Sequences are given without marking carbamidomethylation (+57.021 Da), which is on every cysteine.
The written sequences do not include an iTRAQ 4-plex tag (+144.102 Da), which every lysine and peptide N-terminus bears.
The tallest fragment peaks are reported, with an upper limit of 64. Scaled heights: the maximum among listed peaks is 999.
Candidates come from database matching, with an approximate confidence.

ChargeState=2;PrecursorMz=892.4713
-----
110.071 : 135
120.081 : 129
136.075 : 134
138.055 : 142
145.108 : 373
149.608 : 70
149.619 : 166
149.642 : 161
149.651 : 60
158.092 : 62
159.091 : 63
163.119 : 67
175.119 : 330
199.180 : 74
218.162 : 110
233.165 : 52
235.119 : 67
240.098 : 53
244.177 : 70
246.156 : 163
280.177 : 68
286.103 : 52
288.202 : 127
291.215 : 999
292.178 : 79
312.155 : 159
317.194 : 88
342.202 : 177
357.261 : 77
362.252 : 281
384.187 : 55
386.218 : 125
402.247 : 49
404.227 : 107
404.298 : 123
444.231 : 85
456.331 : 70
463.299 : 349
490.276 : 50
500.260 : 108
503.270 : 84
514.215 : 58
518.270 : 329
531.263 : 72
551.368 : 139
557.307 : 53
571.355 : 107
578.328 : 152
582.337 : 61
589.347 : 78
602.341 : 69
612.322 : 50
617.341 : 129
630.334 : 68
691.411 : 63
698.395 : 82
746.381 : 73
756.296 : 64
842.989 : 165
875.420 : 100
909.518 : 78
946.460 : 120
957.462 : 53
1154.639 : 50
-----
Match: TASNVEEAFIN(+0.98)TAK
Probability: 0.99
PTMs: deamidation on N11; Bonds covered: 13 of 13; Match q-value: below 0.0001; From protein: Ras-related protein Rab-2A (Rab2a, P53994); Position in protein: 152-165; Neutral mass: 1782.928 Da; Stretches of unproven order: none
Peaks accounted for:
- 120.081: immonium F
- 145.108: whole tag
- 218.162: a1+
- 246.156: b1+
- 291.215: y1+
- 317.194: b2+
- 362.252: y2+
- 386.218: b3-H2O+
- 404.227: b3+
- 463.299: y3+
- 490.276: a4+
- 500.260: b4-H2O+
- 518.270: b4+
- 578.328: y4+
- 589.347: a5+
- 617.341: b5+
- 691.411: y5+
- 746.381: b6+
- 875.420: b7+
- 909.518: y7+
- 946.460: b8+

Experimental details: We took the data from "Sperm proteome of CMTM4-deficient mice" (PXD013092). Origin (species): Mus musculus. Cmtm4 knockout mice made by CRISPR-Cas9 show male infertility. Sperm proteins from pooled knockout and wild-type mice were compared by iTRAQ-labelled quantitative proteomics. For digestion, trypsin was used. The spectra were recorded on Q Exactive.